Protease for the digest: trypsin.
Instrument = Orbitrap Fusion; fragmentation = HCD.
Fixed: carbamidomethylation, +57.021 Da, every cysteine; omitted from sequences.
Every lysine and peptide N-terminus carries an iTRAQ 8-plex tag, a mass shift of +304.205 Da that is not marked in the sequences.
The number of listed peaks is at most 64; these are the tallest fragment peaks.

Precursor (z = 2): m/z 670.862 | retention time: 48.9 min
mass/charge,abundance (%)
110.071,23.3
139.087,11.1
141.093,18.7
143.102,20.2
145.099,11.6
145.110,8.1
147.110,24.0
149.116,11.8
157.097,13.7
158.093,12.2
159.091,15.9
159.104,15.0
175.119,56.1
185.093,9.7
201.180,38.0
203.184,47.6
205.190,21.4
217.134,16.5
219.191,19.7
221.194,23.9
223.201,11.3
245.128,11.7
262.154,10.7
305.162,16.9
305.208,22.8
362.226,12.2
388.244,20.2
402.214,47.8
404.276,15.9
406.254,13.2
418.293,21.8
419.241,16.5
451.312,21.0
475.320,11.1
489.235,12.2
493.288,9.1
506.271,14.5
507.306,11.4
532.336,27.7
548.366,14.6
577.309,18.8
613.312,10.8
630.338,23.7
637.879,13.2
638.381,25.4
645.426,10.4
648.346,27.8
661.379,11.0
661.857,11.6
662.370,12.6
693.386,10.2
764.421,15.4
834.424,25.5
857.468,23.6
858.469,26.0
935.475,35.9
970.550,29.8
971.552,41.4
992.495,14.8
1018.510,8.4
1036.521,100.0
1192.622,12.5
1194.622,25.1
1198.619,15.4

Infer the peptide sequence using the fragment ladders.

The precursor at m/z 670.862, charge 2+, has a neutral mass of 1339.709 Da.

Reading the y ions from the C-terminus, with water plus a proton (19.018) as the start:
y1 175.119: +156.101 = R
y3 419.241: +244.122 = a gap that may be F + P, or L/I + M (this step gives no order)
y4 506.271: +87.030 = S
y5 577.309: +71.038 = A
y6 648.346: +71.037 = A
y7 834.424: +186.078 = W
y8 935.475: +101.051 = T
Step from the last y ion to MH+: 405.24 = T with the terminal +304.21

b series from the N-terminal end, starting value H+ (1.007):
b1 406.254: +405.247 = T with the terminal +304.21
b2 507.306: +101.052 = T
b3 693.386: +186.080 = W
b4 764.421: +71.035 = A

The steps fix TTWAAS[244.122 Da]R, where a mass stands for residues that they leave open.

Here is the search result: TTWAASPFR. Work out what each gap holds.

244.122 Da is PF, whose residues add up to 244.121.
Whole peptide: calculated 1339.719 Da, measured 1339.709.

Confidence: 99%
Ions assigned: 158.093 is y1-NH3, 159.091 is Imm-W, 175.119 is y1, 245.128 is y4-NH3++, 305.162 is y2-NH3, 402.214 is y3-NH3, 406.254 is b1, 419.241 is y3, 506.271 is y4, 507.306 is b2, 577.309 is y5, 630.338 is y6-H2O, 648.346 is y6, 661.857 is p-H2O++, 693.386 is b3, 764.421 is b4, 834.424 is y7, 935.475 is y8